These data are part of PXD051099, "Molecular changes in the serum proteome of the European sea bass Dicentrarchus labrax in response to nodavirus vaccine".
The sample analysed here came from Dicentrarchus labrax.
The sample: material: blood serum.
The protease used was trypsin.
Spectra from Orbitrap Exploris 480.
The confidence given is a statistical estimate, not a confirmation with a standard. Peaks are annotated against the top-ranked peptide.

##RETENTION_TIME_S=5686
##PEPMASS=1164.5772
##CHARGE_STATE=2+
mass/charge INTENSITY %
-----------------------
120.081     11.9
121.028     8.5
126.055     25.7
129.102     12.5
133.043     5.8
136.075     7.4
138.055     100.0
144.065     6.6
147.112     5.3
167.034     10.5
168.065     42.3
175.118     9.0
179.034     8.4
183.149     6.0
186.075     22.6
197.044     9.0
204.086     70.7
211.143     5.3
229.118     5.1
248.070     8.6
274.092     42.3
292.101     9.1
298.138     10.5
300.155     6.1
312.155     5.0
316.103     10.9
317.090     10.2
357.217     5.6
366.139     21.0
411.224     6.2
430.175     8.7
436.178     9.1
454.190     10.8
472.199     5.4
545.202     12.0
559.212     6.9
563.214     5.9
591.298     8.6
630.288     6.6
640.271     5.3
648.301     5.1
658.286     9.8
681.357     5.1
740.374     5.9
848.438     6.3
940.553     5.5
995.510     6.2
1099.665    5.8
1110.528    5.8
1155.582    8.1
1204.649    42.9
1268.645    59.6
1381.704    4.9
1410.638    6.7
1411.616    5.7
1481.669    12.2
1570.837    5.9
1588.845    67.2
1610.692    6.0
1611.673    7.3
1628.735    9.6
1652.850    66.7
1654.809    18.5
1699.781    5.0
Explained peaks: immonium F (120.08) | immonium C(cam) (133.04) | y1 (175.12) | b2 (229.12) | b3-H2O (298.14) | b5-H2O (545.20) | b5 (563.21) | b6-H2O (658.29) | y6 (740.37) | y11-CH4SO (1204.65) | y11 (1268.65) | y15-CH4SO (1588.85) | y15 (1652.85)
Candidates:
* EVSC[+57.0215]SIPSSIPNGFITFAVM[+15.9949]R (prob. 0.90)
Mods: carbamidomethylation on C4 and oxidation on M20
Chemical formula: C102H162N26O32S2
Share of listed intensity explained: 32%
Bond coverage: 6 of 20
Species: Dicentrarchus labrax
Observed mass: 2327.140 Da
Order not fixed by the main ion series: E1-V2, S3-S5, P7-I10, P11-I15, T16-M20